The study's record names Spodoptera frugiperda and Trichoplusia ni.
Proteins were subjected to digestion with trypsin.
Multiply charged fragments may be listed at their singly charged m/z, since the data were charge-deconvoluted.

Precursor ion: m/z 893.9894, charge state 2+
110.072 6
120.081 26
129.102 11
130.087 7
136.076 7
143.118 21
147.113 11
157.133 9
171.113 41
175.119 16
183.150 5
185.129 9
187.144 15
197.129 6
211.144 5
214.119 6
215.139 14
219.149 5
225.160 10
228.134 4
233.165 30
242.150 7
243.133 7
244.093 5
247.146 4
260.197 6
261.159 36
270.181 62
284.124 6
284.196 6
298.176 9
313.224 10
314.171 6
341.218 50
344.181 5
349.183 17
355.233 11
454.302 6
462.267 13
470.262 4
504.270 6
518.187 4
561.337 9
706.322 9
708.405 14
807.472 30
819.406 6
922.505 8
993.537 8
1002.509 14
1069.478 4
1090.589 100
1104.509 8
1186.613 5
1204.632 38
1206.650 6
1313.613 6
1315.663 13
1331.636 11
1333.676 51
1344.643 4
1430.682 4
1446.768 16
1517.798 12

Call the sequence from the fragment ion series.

The 2+ precursor ion, m/z 893.9894, has neutral mass 1785.964 Da.

Series: y; read from: C-terminus; start: water plus a proton (19.018):
y1 175.119: +156.101 = R
y3 349.183: +174.064 = perhaps S + S
y4 462.267: +113.084 = L/I
y5 561.337: +99.070 = V
y6 708.405: +147.068 = F
y7 807.472: +99.067 = V
y8 922.505: +115.033 = D
y9 993.537: +71.032 = A
y10 1090.589: +97.052 = P
y11 1204.632: +114.043 = N
y12 1333.676: +129.044 = E
y13 1446.768: +113.092 = L/I
y14 1517.798: +71.030 = A
How far from the last y ion to MH+? 269.17 = a gap consistent with L/I + R

From the N-terminus, the b series, with one proton (1.007) as its origin:
b2 171.113: +170.106 = a gap consistent with A + V, or G + L/I
b3 270.181: +99.068 = V
b4 341.218: +71.037 = A
b5 454.302: +113.084 = L/I

Partial sequence: [gap 170.106]VALENPADVFVL[gap 174.064]R. Mass does not tell L from I, so L stands for either.

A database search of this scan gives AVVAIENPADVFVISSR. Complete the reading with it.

AV accounts for the 170.106 gap (calc. 170.106).
SS accounts for the 174.064 gap (calc. 174.064).
Calculated mass 1785.962 Da; observed 1785.964 Da.

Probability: 99%
Marked peaks: 175.119 = y(1), 349.183 = y(3), 462.267 = y(4), 561.337 = y(5), 708.405 = y(6), 807.472 = y(7), 922.505 = y(8), 993.537 = y(9), 1090.589 = y(10), 1204.632 = y(11), 1333.676 = y(12), 1446.768 = y(13), 1517.798 = y(14), 171.113 = b(2), 270.181 = b(3), 341.218 = b(4), 454.302 = b(5), 1186.613 = y(11)-H2O, 1315.663 = y(12)-H2O, 143.118 = a(2), 313.224 = a(4), 157.133 = int AI-CO, 185.129 = int AI, 215.139 = int IE-CO, 219.149 = int VF-CO, 243.133 = int IE, 244.093 = int EN, 247.146 = int VF, 284.124 = int PAD, 284.196 = int VAI, 314.171 = int AIE, 120.081 = Imm-F